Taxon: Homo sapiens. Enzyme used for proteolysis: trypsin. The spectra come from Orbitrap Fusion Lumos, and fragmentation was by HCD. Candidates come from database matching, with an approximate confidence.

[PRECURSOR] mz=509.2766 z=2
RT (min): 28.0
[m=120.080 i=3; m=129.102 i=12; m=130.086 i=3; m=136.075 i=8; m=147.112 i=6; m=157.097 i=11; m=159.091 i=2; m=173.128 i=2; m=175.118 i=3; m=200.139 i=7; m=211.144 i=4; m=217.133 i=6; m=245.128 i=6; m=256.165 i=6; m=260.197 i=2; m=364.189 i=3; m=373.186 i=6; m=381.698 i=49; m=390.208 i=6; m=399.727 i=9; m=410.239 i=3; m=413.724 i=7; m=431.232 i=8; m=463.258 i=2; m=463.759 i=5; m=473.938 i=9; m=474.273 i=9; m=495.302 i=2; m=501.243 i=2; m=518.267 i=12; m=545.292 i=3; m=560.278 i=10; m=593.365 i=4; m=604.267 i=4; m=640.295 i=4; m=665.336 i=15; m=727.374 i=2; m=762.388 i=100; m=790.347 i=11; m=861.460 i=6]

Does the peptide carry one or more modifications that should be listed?
None.

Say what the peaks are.
120.080 imm. F | 129.102 a2 | 157.097 b2 | 175.118 y1 | 217.133 internal PF-CO | 245.128 internal PF | 256.165 b3 | 373.186 y4-NH3 | 381.698 y7++ | 390.208 y4 | 431.232 y8++ | 501.243 y5-NH3 | 518.267 y5 | 665.336 y6 | 762.388 y7 | 861.460 y8

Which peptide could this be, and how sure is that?
GVVPFQAGSR 0.99

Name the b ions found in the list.
b2 and b3.

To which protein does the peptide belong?
Zinc finger CCCH-type antiviral protein 1 (ZC3HAV1, Q7Z2W4), residues 648 to 657.

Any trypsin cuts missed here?
No missed sites.